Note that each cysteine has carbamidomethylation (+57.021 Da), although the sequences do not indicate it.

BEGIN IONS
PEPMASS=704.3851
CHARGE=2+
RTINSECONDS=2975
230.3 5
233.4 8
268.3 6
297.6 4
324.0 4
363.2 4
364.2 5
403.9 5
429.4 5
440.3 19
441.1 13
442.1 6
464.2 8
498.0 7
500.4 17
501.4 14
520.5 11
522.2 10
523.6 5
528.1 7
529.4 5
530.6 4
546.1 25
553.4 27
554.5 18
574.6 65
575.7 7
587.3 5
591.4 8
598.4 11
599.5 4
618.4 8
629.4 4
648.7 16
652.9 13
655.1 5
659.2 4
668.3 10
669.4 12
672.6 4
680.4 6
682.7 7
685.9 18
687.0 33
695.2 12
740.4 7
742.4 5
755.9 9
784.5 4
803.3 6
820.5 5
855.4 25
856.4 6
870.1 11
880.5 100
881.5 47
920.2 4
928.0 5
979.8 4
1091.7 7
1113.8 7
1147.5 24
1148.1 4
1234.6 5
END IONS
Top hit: LFGPLPDDLPAPR (firm, 99%)
Mods: none | Molecular formula: C66H102N16O18 | Precursor mass error: -0.1 ppm | Observed mass: 1406.756 Da | Residues the ladder does not order: L1-F2, P4-L5, P6-D7, P10-R13
Peak identities: 440.3 y4; 500.4 a5; 528.1 b5; 546.1 y10++; 553.4 y5; 574.6 y11++; 668.3 y6; 695.2 precursor-H2O++; 740.4 b7; 855.4 b8; 856.4 b8 13C; 880.5 y8; 881.5 y8 13C; 1147.5 y11

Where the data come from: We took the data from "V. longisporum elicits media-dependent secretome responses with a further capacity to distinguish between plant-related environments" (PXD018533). The biological source of the sample is Verticillium longisporum. Experimental condition: strain: Vl43; material: culture supernatant (exoproteome); medium: simulated xylem medium; time: 4 days in test medium after 4 days pre-culture. Digestion: trypsin. Recorded with CID fragmentation (instrument: LTQ Orbitrap Velos). Fragment tolerance: 0.5 m/z.